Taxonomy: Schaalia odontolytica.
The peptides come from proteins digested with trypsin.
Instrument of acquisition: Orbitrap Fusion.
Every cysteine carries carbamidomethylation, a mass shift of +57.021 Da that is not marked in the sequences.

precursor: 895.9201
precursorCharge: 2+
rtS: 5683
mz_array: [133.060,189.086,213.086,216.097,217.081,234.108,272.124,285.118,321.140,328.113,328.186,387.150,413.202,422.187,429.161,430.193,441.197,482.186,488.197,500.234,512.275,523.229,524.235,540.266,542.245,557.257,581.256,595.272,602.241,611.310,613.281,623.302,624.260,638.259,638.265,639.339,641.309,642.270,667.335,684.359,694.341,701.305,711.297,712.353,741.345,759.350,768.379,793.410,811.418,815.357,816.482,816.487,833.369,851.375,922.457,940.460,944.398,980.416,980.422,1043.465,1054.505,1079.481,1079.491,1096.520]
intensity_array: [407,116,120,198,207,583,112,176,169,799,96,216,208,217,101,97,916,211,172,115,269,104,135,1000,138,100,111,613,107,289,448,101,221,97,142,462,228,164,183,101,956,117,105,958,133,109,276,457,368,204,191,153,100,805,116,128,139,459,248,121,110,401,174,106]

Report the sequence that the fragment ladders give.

Neutral precursor mass: 1789.826 Da, from m/z 895.9201 at charge 2+.

In the y series, reading runs from the C-terminus and begins at water plus a proton (19.018):
y1 133.060: +114.042 = N
y2 234.108: +101.048 = T
y3 321.140: +87.032 = S
y4 422.187: +101.047 = T
y5 523.229: +101.042 = T
y6 638.265: +115.036 = D
y(n) 851.375: +213.110 = maybe G + R, or N + V; order not shown
y(n) 980.416: +129.041 = E
y(n) 1079.481: +99.065 = V
End of the y ladder to MH+: 711.35 = a gap that this step does not resolve

b series from the N-terminal end, starting value H+ (1.007):
b(n) 613.281: +612.274 = a gap that this step does not resolve
b(n) 712.353: +99.072 = V
b(n) 811.418: +99.065 = V
b(n) 940.460: +129.042 = E
b(n) 1054.505: +114.045 = maybe N, or G + G

From b 1054.505, y 638.265 and the neutral mass: 99.07 = V

Combined: [612.274 Da]VVE[114.045 Da]VDTTSTN. These steps give only the mass of each gap.

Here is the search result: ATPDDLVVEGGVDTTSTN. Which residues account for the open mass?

- ATPDDL: calculated 612.276, observed 612.274
- GG: calculated 114.043, observed 114.045
Calculated mass 1789.822 Da; observed 1789.826 Da.

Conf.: 0.99
Peaks accounted for:
540.27 → int PDDLV
712.35 → b(7)
694.34 → b(7)-H2O
441.20 → int PDDL
851.38 → y(9)
328.11 → int PDD
595.27 → b(6)-H2O
234.11 → y(2)
980.42 → y(10)
793.41 → b(8)-H2O
613.28 → b(6)
133.06 → y(1)
1079.48 → y(11)
811.42 → b(8)
422.19 → y(4)
482.19 → b(5)-H2O
217.08 → y(2)-NH3
216.10 → y(2)-H2O
321.14 → y(3)
638.27 → y(6)
940.46 → b(9)
213.09 → int PD
189.09 → int TS
922.46 → b(9)-H2O
272.12 → int GVD
1054.51 → b(11)
523.23 → y(5)
429.16 → int TPDD
684.36 → a(7)
833.37 → y(9)-H2O
328.19 → int DLV